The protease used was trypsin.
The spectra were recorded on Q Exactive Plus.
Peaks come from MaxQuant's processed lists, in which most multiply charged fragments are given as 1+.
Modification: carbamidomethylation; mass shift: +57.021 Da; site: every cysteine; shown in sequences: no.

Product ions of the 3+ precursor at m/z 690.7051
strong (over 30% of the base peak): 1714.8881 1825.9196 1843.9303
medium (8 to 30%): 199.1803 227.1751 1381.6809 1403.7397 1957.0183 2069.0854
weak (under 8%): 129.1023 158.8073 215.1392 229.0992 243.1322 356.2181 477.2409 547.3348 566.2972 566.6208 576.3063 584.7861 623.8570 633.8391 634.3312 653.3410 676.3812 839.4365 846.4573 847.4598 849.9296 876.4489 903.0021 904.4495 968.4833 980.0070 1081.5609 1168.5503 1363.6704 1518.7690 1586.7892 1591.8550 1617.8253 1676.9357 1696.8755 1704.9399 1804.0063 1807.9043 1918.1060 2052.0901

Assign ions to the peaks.
| m/z | ion |
|---|---|
| 547.3348 | y4 |
| 676.3812 | y5 +E |
| 839.4365 | y6 +Y |
| 968.4833 | y7 +E |
| 1081.5609 | y8 +I |
| 633.8391 | y10(2+) +GK |
| 1403.7397 | y11 +H |
| 1518.7690 | y12 +D |
| 1617.8253 | y13 +V |
| 1714.8881 | y14 +P |
| 1843.9303 | y15 +E |
| 1957.0183 | y16 +L |
| 227.1751 | b2 +LL |
| 356.2181 | b3 +E |
| 129.1023 | y1-H2O |
| 1696.8755 | y14-H2O |
| 1825.9196 | y15-H2O |
| 199.1803 | a2 |
| 215.1392 | int. LE-CO |
| 243.1322 | int. LE |
| 634.3312 | int. PVDHGK |

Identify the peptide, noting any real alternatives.
- LLEPVDHGKIEYEPFRK | secure

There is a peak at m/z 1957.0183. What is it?
For m/z 1957.0183, the assignment is y16: the last 16 residues (LEPVDHGKIEYEPFRK), charge 1+.

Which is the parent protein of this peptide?
Probable ATP-dependent RNA helicase DDX46 (DDX46, Q7L014), residues 317 to 333.